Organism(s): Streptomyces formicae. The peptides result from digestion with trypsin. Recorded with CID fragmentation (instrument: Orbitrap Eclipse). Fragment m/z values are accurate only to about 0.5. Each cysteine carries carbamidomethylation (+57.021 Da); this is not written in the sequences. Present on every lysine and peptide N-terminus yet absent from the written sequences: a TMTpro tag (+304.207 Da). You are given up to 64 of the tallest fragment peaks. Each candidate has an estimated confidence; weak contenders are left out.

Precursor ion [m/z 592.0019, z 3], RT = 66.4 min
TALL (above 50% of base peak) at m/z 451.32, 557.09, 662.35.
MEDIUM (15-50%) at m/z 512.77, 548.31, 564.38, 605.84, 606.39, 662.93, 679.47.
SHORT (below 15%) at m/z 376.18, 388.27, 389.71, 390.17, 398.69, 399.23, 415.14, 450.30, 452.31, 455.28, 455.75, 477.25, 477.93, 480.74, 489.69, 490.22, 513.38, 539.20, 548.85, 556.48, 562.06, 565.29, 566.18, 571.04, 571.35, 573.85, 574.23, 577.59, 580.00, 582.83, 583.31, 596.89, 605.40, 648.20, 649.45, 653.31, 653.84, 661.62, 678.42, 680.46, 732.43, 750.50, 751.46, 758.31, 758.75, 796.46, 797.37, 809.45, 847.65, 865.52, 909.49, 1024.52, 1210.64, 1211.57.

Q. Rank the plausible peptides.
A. ATTAM(ox)LDADLK [secure]

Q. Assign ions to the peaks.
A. 451.32 = y1, 662.35 = b10++, 548.31 = b8++, 605.84 = b9++, 512.77 = b7++, 564.38 = y2, 679.47 = y3, 455.28 = b6++, 796.46 = b5, 398.69 = b5++, 452.31 = y1 isotope, 1210.64 = b9, 750.50 = y4, 565.29 = y2 isotope, 389.71 = b5-H2O++, 909.49 = b6, 680.46 = y3 isotope, 865.52 = y5, 1211.57 = b9 isotope, 797.37 = b5 isotope, 751.46 = y4 isotope, 1024.52 = b7